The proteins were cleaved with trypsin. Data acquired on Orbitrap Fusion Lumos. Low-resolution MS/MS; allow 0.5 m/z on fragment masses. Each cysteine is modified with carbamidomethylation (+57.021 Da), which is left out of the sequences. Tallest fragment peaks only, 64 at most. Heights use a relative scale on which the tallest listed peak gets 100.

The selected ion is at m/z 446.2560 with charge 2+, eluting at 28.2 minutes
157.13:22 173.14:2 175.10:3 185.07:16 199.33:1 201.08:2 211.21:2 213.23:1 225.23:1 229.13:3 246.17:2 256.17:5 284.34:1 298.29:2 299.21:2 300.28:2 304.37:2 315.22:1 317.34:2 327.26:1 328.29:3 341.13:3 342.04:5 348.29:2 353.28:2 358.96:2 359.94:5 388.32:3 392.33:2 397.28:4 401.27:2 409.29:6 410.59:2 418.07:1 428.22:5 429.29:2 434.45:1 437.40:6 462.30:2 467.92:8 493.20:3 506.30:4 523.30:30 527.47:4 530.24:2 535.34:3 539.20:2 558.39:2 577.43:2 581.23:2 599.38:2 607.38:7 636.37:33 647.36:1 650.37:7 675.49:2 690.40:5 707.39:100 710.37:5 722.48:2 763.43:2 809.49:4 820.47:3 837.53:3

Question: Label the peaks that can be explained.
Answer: 175.10 [y1 +R], 246.17 [y2 +A], 409.29 [y3 +Y], 523.30 [y4 +N], 636.37 [y5 +L], 707.39 [y6 +A], 820.47 [y7 +L], 185.07 [b2 +AL], 256.17 [b3 +A], 229.13 [y2-NH3], 506.30 [y4-NH3], 690.40 [y6-NH3], 157.13 [a2 or y1-H2O], 437.40 [p-H2O++]

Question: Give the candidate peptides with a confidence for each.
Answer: ALALNYAR, secure

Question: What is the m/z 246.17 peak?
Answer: The ion at m/z 246.17 is y2, corresponding to the last 2 residues (AR), charge 1+.

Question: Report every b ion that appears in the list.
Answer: b2 and b3.